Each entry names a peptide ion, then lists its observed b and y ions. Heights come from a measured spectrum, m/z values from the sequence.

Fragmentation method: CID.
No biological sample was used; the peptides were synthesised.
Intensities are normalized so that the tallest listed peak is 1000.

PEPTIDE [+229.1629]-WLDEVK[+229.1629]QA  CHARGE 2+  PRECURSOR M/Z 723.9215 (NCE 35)
mz:416.250 int:240 "b1"
mz:529.334 int:150 "b2"
mz:575.371 int:220 "y3"
mz:615.368 int:370 "b6 2+"
mz:644.361 int:1000 "b3"
mz:674.440 int:230 "y4"
mz:679.398 int:380 "b7 2+"
mz:773.403 int:210 "b4"
mz:803.482 int:790 "y5"
mz:872.472 int:150 "b5"
mz:918.509 int:320 "y6"
mz:1031.593 int:410 "y7"

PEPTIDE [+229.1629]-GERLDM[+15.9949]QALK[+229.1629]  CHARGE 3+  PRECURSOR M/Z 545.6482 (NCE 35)
mz:376.276 int:74 "y1"
mz:400.727 int:1000 "b5 2+"
mz:489.360 int:111 "y2"
mz:560.397 int:74 "y3"
mz:835.491 int:148 "y5"

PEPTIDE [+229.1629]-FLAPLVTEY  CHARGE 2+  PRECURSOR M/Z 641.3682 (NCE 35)
mz:311.124 int:71 "y2"
mz:412.171 int:381 "y3"
mz:490.323 int:48 "b2"
mz:511.240 int:71 "y4"
mz:561.360 int:333 "b3"
mz:721.377 int:238 "y6"
mz:771.497 int:214 "b5"
mz:792.414 int:24 "y7"
mz:870.565 int:1000 "b6"
mz:971.613 int:286 "b7"
mz:1100.655 int:71 "b8"

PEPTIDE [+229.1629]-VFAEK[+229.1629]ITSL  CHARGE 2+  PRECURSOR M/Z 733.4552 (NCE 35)
mz:329.239 int:260 "b1"
mz:476.307 int:150 "b2"
mz:495.805 int:10 "y7 2+"
mz:517.326 int:490 "b5 2+"
mz:547.344 int:120 "b3"
mz:569.339 int:10 "y8 2+"
mz:573.868 int:540 "b6 2+"
mz:624.392 int:1000 "b7 2+"
mz:667.908 int:490 "b8 2+"
mz:676.387 int:740 "b4"
mz:790.524 int:220 "y5"
mz:919.566 int:150 "y6"
mz:990.603 int:250 "y7"
mz:1033.645 int:30 "b5"
mz:1137.672 int:560 "y8"
mz:1146.729 int:10 "b6"

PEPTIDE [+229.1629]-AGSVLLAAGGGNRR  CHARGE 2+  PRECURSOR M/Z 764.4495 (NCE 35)
mz:301.207 int:57 "b1"
mz:331.220 int:19 "y2"
mz:358.229 int:38 "b2"
mz:445.261 int:94 "b3"
mz:542.322 int:38 "y11 2+"
mz:544.329 int:170 "b4"
mz:559.306 int:19 "y5"
mz:585.839 int:38 "y12 2+"
mz:614.349 int:57 "y13 2+"
mz:616.327 int:57 "y6"
mz:657.413 int:283 "b5"
mz:677.394 int:660 "b13 2+"
mz:687.365 int:1000 "y7"
mz:758.402 int:38 "y8"
mz:770.497 int:189 "b6"
mz:841.534 int:170 "b7"
mz:871.486 int:57 "y9"
mz:912.572 int:151 "b8"
mz:969.593 int:57 "b9"
mz:984.570 int:57 "y10"
mz:1026.615 int:19 "b10"
mz:1083.636 int:38 "y11"
mz:1197.679 int:76 "b12"
mz:1227.692 int:38 "y13"
mz:1353.780 int:981 "b13"

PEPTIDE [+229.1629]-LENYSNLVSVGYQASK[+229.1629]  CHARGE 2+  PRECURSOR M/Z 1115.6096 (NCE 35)
mz:343.254 int:40 "b1"
mz:376.276 int:70 "y1"
mz:463.308 int:140 "y2"
mz:472.297 int:120 "b2"
mz:534.345 int:150 "y3"
mz:586.340 int:160 "b3"
mz:662.403 int:120 "y4"
mz:749.403 int:170 "b4"
mz:825.467 int:110 "y5"
mz:836.435 int:120 "b5"
mz:882.488 int:900 "y6"
mz:950.478 int:390 "b6"
mz:981.557 int:260 "y7"
mz:1063.562 int:570 "b7"
mz:1068.589 int:1000 "y8"
mz:1162.631 int:750 "b8"
mz:1167.657 int:370 "y9"
mz:1249.663 int:220 "b9"
mz:1280.741 int:150 "y10"
mz:1348.731 int:110 "b10"
mz:1394.784 int:120 "y11"
mz:1405.752 int:100 "b11"
mz:1481.816 int:200 "y12"
mz:1568.816 int:80 "b12"
mz:1644.879 int:70 "y13"
mz:1696.874 int:70 "b13"
mz:1758.922 int:90 "y14"
mz:1767.911 int:50 "b14"
mz:1854.943 int:40 "b15"
mz:1887.965 int:50 "y15"

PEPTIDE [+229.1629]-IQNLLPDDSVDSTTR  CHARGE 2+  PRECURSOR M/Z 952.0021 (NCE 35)
mz:343.254 int:110 "b1"
mz:377.214 int:20 "y3"
mz:464.246 int:580 "y4"
mz:471.313 int:110 "b2"
mz:579.273 int:50 "y5"
mz:585.356 int:250 "b3"
mz:603.286 int:20 "y11 2+"
mz:678.342 int:30 "y6"
mz:698.440 int:510 "b4"
mz:765.374 int:840 "y7"
mz:780.879 int:20 "y14 2+"
mz:811.524 int:1000 "b5"
mz:880.401 int:540 "y8"
mz:908.577 int:30 "b6"
mz:995.428 int:40 "y9"
mz:1023.604 int:420 "b7"
mz:1092.480 int:890 "y10"
mz:1138.631 int:590 "b8"
mz:1205.564 int:280 "y11"
mz:1225.663 int:40 "b9"
mz:1318.649 int:110 "y12"
mz:1324.731 int:50 "b10"
mz:1432.691 int:130 "y13"
mz:1439.758 int:520 "b11"
mz:1526.790 int:40 "b12"
mz:1560.750 int:100 "y14"
mz:1627.838 int:20 "b13"
mz:1728.885 int:40 "b14"

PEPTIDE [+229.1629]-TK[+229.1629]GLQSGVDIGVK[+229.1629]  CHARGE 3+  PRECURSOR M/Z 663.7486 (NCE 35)
mz:331.218 int:20 "b1"
mz:344.742 int:20 "b2 2+"
mz:373.252 int:30 "b3 2+"
mz:376.276 int:170 "y1"
mz:429.794 int:60 "b4 2+"
mz:430.276 int:20 "y6 2+"
mz:475.344 int:80 "y2"
mz:493.824 int:190 "b5 2+"
mz:532.366 int:420 "y3"
mz:537.340 int:150 "b6 2+"
mz:565.850 int:290 "b7 2+"
mz:566.332 int:150 "y9 2+"
mz:615.385 int:300 "b8 2+"
mz:645.450 int:370 "y4"
mz:651.385 int:30 "y11 2+"
mz:672.898 int:1000 "b9 2+"
mz:729.440 int:280 "b10 2+"
mz:745.497 int:10 "b3"
mz:757.951 int:260 "b11 2+"
mz:760.477 int:220 "y5"
mz:807.485 int:120 "b12 2+"
mz:830.014 int:40 "y12 2+"
mz:858.581 int:40 "b4"
mz:859.545 int:50 "y6"
mz:916.567 int:330 "y7"
mz:986.640 int:30 "b5"
mz:1003.599 int:70 "y8"
mz:1130.693 int:10 "b7"
mz:1131.657 int:10 "y9"
mz:1229.762 int:10 "b8"
mz:1301.763 int:10 "y11"
mz:1344.789 int:20 "b9"

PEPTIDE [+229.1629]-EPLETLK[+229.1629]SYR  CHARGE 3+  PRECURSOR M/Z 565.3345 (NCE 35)
mz:175.119 int:60 "y1"
mz:338.182 int:20 "y2"
mz:359.213 int:320 "b1"
mz:391.740 int:20 "y4 2+"
mz:425.214 int:40 "y3"
mz:448.282 int:40 "y5 2+"
mz:456.266 int:50 "b2"
mz:498.806 int:720 "y6 2+"
mz:569.350 int:50 "b3"
mz:619.869 int:10 "y8 2+"
mz:635.395 int:310 "b7 2+"
mz:668.395 int:1000 "y9 2+"
mz:678.911 int:230 "b8 2+"
mz:698.392 int:290 "b4"
mz:760.442 int:270 "b9 2+"
mz:782.472 int:40 "y4"
mz:799.440 int:50 "b5"
mz:996.604 int:10 "y6"